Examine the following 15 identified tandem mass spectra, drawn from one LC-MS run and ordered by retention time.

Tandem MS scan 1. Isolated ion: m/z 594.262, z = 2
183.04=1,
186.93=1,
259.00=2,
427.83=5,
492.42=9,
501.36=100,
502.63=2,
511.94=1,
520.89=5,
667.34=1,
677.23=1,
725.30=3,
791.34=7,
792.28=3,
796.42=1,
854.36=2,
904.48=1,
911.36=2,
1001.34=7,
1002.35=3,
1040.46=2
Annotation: {"y6": 791.34, "y8 +PI": 1001.34, "y8 2+": 501.36, "b6": 667.34, "b7 +E": 796.42, "b8 +D": 911.36, "b9 +E": 1040.46, "b9 2+": 520.89, "y8-H2O 2+": 492.42, "y6 isotope": 792.28, "y8 isotope": 1002.35}
Proposed peptide: GEPINREDEE (99%)

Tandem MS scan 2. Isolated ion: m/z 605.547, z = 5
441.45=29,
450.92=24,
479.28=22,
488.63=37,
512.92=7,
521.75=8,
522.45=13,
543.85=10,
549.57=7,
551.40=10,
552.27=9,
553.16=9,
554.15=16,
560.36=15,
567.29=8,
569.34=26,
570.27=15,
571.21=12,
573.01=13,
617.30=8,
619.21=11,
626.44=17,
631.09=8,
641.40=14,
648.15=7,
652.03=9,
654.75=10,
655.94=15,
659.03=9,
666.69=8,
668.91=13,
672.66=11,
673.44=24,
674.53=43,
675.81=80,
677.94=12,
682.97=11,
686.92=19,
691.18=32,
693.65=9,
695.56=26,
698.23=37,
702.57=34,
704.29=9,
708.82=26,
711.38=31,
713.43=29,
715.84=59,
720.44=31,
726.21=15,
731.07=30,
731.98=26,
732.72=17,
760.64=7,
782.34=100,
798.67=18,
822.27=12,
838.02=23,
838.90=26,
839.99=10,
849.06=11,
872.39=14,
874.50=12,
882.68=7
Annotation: {"y13 2+": 674.53, "y14 2+ +I": 731.07, "y16 2+ +IT": 838.02, "b4": 441.45, "b12 2+": 675.81, "b14 2+ +IT": 782.34, "b16 2+ +IS": 882.68}
Proposed peptide: LAKKLPKDKDIVITISGRGDKDVQSVAE (90%)

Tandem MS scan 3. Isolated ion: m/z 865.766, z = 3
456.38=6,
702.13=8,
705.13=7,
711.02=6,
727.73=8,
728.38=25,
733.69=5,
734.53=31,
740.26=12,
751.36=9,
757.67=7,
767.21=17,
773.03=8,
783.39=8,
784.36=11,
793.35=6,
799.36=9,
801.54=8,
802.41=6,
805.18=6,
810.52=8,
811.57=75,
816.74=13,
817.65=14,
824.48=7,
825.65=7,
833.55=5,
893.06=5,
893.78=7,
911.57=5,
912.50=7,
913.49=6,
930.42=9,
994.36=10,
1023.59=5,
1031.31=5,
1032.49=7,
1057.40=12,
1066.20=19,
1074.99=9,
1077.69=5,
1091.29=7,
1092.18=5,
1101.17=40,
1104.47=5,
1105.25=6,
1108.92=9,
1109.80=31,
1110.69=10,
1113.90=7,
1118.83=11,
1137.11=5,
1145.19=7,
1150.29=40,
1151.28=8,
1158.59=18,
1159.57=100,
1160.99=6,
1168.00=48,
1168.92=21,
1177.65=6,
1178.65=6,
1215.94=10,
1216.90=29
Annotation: {"y9": 793.35, "y10 +H": 930.42, "y22 2+": 1177.65, "b7": 801.54, "b14 2+": 833.55, "b19 2+": 1031.31, "b20 2+ +S": 1074.99, "b22 2+ +SV": 1168.00, "b7-H2O": 783.39, "b7-NH3": 784.36, "b8-H2O": 911.57, "b13-NH3 2+ or b13-H2O 2+": 751.36, "b22-H2O 2+ or y12-H2O": 1158.59}
Proposed peptide: QLKTTNDKPVFFVFHGGSGSSVNE (90%)

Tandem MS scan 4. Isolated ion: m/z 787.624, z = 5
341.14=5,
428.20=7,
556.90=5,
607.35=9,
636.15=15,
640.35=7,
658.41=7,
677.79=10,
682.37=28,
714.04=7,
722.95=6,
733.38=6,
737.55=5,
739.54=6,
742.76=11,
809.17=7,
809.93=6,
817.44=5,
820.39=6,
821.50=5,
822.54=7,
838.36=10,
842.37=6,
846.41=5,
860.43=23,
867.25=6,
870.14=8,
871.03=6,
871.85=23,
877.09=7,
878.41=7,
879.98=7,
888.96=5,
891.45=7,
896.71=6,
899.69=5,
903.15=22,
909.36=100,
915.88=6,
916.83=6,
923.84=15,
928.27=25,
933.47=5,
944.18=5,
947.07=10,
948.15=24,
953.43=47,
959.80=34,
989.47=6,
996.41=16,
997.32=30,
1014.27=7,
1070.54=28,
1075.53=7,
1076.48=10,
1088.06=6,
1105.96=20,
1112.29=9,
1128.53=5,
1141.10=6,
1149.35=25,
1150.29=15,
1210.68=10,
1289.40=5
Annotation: {"y5": 636.15, "y7 +TT": 838.36, "y18 2+": 953.43, "y19 2+ +S": 996.41, "y20 2+ +F": 1070.54, "y21 2+ +A": 1105.96, "y22 2+ +S": 1149.35, "b3 +LIN": 341.14, "b11": 1210.68, "y7-H2O": 820.39, "b8-H2O": 878.41}
Proposed peptide: LINIVTNKNTVPSDKSAFSPSGIRVGTPAMTTRGFKE (90%)

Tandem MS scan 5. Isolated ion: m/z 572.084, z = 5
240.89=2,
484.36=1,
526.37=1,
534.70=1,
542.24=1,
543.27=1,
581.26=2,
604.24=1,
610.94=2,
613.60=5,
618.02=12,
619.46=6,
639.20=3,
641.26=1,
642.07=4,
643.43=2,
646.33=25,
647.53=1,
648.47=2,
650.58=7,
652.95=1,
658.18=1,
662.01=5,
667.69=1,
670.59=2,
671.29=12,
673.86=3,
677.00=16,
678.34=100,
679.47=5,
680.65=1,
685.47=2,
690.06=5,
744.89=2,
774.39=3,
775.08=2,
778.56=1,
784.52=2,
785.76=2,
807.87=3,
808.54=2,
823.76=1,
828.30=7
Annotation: {"b13 2+": 619.46, "b14 2+ +D": 677.00, "b16 2+ +FD": 807.87}
Proposed peptide: VKATAGDTHLGGEDFDSRLVNHFIQE (90%)

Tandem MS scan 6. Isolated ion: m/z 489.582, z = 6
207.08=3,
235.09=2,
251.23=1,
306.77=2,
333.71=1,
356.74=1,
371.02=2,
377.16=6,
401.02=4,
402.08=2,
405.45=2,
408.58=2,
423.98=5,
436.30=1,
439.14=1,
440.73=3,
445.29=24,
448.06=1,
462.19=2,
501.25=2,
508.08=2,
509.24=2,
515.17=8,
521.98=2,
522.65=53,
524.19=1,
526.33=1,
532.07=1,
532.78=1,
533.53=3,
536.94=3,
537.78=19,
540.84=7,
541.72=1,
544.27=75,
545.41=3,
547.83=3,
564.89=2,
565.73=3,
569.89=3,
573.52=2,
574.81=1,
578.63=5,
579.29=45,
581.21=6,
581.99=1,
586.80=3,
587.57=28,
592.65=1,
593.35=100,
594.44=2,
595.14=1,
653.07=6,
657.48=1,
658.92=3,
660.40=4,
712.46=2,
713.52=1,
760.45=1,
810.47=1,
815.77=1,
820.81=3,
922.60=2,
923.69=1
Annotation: {"y4": 501.25, "y9 2+": 537.78, "y14 3+": 544.27, "y15 3+ +F": 593.35, "b2 +AY": 235.09, "b9 2+": 522.65, "b10 2+ +L": 579.29, "a2": 207.08}
Proposed peptide: AYFKIHGEPLFSSHMLDLSEEPKKE (90%)

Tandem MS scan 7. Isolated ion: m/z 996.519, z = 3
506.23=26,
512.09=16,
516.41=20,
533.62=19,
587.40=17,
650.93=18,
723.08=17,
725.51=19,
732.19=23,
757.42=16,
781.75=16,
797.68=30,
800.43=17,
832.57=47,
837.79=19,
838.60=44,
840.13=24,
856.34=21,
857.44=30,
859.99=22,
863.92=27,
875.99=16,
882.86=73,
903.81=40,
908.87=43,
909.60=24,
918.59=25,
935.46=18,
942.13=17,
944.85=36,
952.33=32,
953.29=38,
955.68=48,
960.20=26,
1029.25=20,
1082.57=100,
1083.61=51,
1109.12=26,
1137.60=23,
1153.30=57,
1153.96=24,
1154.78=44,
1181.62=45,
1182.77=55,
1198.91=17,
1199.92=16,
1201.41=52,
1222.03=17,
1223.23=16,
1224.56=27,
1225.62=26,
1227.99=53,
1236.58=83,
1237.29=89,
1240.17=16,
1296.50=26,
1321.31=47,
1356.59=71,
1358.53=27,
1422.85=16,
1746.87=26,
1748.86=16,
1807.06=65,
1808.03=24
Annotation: {"y5": 516.41, "y6 +A": 587.40, "y14": 1153.30, "y15 +A": 1224.56, "y23": 1807.06, "b12": 1181.62, "b15 +PSG": 1422.85, "b20 2+": 882.86, "b22 2+ +AA": 953.29, "b27 2+": 1137.60, "b29 2+ +GA": 1201.41, "b30 2+ +A": 1236.58, "b33 2+ +PAA": 1356.59, "y13 or b11": 1082.57, "y15 isotope": 1225.62, "y23 isotope": 1808.03}
Proposed peptide: LIAAGNEKLATVPSGGAAAAAAPAAAGGAAPAAEE (90%)

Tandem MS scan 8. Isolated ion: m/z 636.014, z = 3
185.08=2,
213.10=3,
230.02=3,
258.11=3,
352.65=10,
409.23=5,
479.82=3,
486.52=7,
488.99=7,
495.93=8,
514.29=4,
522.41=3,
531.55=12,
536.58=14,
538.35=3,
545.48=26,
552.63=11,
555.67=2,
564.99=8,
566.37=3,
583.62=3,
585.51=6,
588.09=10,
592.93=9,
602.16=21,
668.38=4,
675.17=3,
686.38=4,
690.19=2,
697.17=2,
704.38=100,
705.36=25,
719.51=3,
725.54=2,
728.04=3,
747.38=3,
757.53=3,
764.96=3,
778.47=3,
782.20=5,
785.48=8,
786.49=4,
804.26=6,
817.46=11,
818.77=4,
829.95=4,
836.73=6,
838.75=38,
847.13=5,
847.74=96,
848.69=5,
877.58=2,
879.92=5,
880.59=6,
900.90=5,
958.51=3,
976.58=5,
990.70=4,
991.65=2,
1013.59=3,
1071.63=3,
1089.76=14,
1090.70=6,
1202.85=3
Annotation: {"y6": 704.38, "y6 2+": 352.65, "y7 +L": 817.46, "y10 2+ +PTL": 564.99, "y12 2+ +HL": 690.19, "y13 2+ +D": 747.38, "y14 2+ +I": 804.26, "y15 2+ +S": 847.74, "b2 +VI": 213.10, "b7": 778.47, "b9 +PT": 976.58, "b9 2+": 488.99, "b10 +L": 1089.76, "b10 2+": 545.48, "b11 +L": 1202.85, "b11 2+": 602.16, "b15 2+": 836.73, "y6-H2O": 686.38, "y15-H2O 2+": 838.75, "b10-H2O": 1071.63, "b11-H2O 2+": 592.93, "b10-H2O 2+ or y14 3+": 536.58, "y6 isotope": 705.36, "b10 isotope": 1090.70}
Proposed peptide: VISIDHLPTLLPRESSE (99%)

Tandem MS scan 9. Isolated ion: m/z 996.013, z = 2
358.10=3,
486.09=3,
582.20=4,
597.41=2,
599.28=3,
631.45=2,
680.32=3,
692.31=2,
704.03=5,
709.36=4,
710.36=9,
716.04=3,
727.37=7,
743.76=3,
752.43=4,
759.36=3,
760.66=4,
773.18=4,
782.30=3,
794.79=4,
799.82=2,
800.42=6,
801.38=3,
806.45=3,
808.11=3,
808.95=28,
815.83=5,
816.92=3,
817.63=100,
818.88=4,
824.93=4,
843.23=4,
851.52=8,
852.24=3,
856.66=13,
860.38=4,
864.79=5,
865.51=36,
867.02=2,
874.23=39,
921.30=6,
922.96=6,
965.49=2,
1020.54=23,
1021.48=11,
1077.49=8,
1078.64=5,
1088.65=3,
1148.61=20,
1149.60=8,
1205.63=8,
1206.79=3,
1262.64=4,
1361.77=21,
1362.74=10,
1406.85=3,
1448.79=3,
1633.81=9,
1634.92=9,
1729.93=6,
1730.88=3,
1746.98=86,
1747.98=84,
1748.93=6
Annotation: {"y3 +LPE": 358.10, "b7": 806.45, "b9 +DV": 1020.54, "b10 +G": 1077.49, "b11 +A": 1148.61, "b12 +G": 1205.63, "b13 +G": 1262.64, "b14 +V": 1361.77, "b15 +S": 1448.79, "b17 +NA": 1633.81, "b17 2+": 817.63, "b18 +L": 1746.98, "b18 2+": 874.23, "b18-NH3": 1729.93, "b9 isotope": 1021.48, "b10 isotope": 1078.64, "b11 isotope": 1149.60, "b12 isotope": 1206.79, "b14 isotope": 1362.74, "b17 isotope": 1634.92, "b18-NH3 isotope": 1730.88, "b18 isotope": 1747.98}
Proposed peptide: NIIQSIHDVGAGGVSNALPE (99%)

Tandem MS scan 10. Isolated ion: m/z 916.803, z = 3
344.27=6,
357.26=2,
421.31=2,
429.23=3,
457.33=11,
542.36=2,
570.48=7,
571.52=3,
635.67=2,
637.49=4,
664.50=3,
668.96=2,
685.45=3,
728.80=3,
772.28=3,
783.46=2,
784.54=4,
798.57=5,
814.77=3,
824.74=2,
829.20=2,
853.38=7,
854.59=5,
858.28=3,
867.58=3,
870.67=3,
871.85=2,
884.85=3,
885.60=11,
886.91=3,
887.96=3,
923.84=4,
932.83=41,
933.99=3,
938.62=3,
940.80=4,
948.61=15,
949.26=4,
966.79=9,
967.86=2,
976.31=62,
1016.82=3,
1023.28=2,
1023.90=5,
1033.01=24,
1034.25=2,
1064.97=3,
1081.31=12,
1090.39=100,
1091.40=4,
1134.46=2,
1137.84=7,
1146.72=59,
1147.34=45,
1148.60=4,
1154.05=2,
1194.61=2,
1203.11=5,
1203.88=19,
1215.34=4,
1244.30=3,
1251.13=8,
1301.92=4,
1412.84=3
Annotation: {"y18 2+": 932.83, "y19 2+ +S": 976.31, "y20 2+ +I": 1033.01, "y21 2+ +D": 1090.39, "y22 2+ +I": 1146.72, "b3 +DDL": 344.27, "b4 +L": 457.33, "b5 +I": 570.48, "b6 +D": 685.45, "b7 +I": 798.57, "b8 +S": 885.60, "b18 2+": 948.61, "b23 2+": 1215.34, "y21-H2O 2+": 1081.31, "b8-H2O": 867.58, "b9-H2O": 938.62, "b5 isotope": 571.52}
Proposed peptide: DDLLIDISAPASTSRKVLPDGTYATE (90%)

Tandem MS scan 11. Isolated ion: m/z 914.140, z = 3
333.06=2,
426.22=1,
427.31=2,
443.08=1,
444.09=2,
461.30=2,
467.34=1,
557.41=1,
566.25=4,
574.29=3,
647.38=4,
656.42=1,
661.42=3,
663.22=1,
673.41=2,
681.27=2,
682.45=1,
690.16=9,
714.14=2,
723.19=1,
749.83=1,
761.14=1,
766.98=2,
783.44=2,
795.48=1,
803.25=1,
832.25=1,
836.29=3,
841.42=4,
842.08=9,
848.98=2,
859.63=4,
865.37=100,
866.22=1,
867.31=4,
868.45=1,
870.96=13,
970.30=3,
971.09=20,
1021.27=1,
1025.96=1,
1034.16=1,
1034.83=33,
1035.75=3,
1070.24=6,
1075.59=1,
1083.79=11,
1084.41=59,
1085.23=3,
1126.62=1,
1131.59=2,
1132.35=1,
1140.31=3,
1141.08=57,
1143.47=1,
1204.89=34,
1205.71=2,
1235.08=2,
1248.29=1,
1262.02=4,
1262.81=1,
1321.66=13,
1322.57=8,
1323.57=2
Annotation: {"y5": 574.29, "b18 2+": 1034.83, "b18 3+": 690.16, "b19 2+ +V": 1084.41, "b20 2+ +L": 1141.08, "b21 2+ +Q": 1204.89, "b22 2+ +N": 1262.02, "b23 3+ +A": 865.37, "y4-NH3": 444.09, "b20-H2O 2+": 1131.59}
Proposed peptide: LC(cam)SRAPLQTTDVLQRAEQVLQNAE (90%)

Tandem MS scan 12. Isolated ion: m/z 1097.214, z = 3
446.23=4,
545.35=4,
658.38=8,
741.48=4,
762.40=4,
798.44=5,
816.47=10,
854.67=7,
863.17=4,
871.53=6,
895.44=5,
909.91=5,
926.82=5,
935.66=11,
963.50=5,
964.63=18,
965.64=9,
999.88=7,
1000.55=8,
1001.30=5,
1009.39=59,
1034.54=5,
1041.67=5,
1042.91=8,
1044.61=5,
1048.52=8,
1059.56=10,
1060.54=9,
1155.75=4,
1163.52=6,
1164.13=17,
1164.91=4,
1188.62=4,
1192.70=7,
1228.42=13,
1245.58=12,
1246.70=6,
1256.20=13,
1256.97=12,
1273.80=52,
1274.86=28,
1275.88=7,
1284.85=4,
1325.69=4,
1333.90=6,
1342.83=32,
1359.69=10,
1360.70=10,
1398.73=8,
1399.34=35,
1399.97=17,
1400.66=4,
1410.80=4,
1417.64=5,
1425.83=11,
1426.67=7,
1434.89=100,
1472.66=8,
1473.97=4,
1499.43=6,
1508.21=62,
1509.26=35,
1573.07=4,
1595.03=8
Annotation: {"y10": 1044.61, "y12 +GS": 1188.62, "y13 +G": 1245.58, "y14 +N": 1359.69, "y15 +L": 1472.66, "y20 2+": 1009.39, "b9": 964.63, "b12 +LPV": 1273.80, "b17 2+": 909.91, "b25 2+": 1256.20, "b26 2+ +G": 1284.85, "b28 2+ +DL": 1398.73, "b30 2+ +AF": 1508.21, "y7-NH3": 762.40, "b10-H2O or y31 3+": 1059.56, "b9 isotope": 965.64, "y13 isotope": 1246.70, "b12 isotope": 1274.86, "y14 isotope": 1360.70}
Proposed peptide: NFGTKGPYVLPVPSFNVLNGGSHAGGDLAFQE (90%)

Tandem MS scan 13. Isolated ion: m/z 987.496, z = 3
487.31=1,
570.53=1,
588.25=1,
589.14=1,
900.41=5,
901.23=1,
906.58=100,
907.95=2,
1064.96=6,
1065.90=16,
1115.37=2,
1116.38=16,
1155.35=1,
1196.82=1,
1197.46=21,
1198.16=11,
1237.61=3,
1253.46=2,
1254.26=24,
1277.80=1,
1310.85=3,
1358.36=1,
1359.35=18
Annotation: {"y18 2+": 1064.96, "y19 2+ +T": 1115.37, "y20 2+ +Y": 1197.46, "b23 3+ or y23 3+": 906.58}
Proposed peptide: MIPIIYTPTEGDAIKQFSDIYRYPE (90%)

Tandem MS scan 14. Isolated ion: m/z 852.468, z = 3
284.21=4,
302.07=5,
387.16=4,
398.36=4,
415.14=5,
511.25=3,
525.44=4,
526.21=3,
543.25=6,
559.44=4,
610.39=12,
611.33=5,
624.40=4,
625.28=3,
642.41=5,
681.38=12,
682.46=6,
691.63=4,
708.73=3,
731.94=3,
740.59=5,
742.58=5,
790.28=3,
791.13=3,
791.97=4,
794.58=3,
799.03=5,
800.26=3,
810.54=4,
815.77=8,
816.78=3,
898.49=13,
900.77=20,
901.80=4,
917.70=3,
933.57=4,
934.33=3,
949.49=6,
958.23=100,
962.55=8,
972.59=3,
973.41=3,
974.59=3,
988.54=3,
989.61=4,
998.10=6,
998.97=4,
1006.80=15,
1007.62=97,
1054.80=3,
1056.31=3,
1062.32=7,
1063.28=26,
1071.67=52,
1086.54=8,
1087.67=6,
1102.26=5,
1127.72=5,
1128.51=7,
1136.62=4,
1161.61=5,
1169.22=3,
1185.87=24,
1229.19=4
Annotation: {"y5": 559.44, "y15 2+": 815.77, "y17 2+ +GL": 900.77, "y19 2+ +VN": 1006.80, "y21 2+ +LQ": 1127.72, "b3 +VSD": 302.07, "b4 +L": 415.14, "b5 +Q": 543.25, "b20 2+": 1063.28, "b22 2+ +LV": 1169.22, "y8-H2O": 810.54, "a9": 898.49}
Proposed peptide: VSDLQVNGLFYAIGHIPATKLVAE (90%)

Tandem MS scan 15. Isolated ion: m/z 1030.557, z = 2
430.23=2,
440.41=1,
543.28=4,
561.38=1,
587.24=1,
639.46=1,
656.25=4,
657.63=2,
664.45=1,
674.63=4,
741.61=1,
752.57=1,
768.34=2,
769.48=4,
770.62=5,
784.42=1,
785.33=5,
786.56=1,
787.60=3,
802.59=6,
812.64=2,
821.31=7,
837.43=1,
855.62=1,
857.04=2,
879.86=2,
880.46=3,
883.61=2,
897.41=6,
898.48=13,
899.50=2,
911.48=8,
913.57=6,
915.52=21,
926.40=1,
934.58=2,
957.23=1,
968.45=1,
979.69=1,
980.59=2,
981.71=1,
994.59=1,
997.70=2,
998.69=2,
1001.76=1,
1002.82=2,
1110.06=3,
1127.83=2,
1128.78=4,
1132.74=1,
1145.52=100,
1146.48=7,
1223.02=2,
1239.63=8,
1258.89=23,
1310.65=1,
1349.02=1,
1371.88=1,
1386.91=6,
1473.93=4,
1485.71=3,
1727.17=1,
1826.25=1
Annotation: {"y7": 674.63, "y8 +F": 821.31, "y9 +I": 934.58, "y11 +PN": 1145.52, "y12 +L": 1258.89, "y14 +NL": 1485.71, "b7": 802.59, "b8 +L": 915.52, "b11 +PNI": 1239.63, "b12 +F": 1386.91, "b13 +S": 1473.93, "y7-H2O": 656.25, "y11-NH3": 1128.78, "b7-NH3": 785.33, "b8-H2O": 897.41, "b8-NH3": 898.48, "b8-NH3 isotope": 899.50, "y11 isotope": 1146.48}
Proposed peptide: LQSVFNLLPNIFSGPVVSE (99%)

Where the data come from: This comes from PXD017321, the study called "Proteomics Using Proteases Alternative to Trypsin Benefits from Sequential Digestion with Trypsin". The sample analysed here came from Schizosaccharomyces pombe OY26. Sample details: strain: oy26; material: whole cell lysate; extract: in-gel digest with GluC. Proteins were digested with Glu-C. Mass spectrometer: LTQ Orbitrap Elite. Fragmentation method: CID. Fragment tolerance: 0.5 m/z.